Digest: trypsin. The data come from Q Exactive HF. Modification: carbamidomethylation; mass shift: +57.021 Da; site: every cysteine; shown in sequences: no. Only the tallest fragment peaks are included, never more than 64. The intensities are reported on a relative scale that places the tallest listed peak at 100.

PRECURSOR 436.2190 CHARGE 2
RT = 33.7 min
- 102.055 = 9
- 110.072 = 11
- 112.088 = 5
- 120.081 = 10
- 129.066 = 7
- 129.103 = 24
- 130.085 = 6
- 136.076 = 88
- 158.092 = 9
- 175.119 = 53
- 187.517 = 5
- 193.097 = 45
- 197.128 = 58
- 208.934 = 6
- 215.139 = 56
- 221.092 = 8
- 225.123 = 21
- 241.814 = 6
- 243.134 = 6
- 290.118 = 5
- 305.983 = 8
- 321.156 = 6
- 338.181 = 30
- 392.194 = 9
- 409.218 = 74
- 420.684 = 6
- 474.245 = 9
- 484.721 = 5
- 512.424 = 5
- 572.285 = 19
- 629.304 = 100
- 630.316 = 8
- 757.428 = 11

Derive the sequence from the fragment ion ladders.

The precursor appears at m/z 436.2190 with charge 2+; its neutral mass is 870.423 Da.

For the y series, read from the C-terminus and start from water plus a proton (19.018):
y1 175.119: +156.101 = R
y2 338.181: +163.062 = Y
y3 409.218: +71.037 = A
y4 572.285: +163.067 = Y
y5 629.304: +57.019 = G
From the last y ion to the whole peptide (MH+): 242.13 = a gap that could be E + L/I, or K + N

That gives (242.13 Da)GYAYR; these steps do not settle the rest.

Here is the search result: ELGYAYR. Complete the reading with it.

Gap 242.13 -> EL (242.127)
Its calculated mass is 870.424 Da, and the precursor gives 870.423.

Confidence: 0.99
Peak annotations: 102.055: a1, 112.088: imm(R-NH3), 136.076: imm(Y), 158.092: y1-NH3, 175.119: y1, 193.097: int. GY-CO, 215.139: a2, 221.092: int. GY, 225.123: b2-H2O, 243.134: b2, 321.156: y2-NH3, 338.181: y2, 392.194: y3-NH3, 409.218: y3, 572.285: y4, 629.304: y5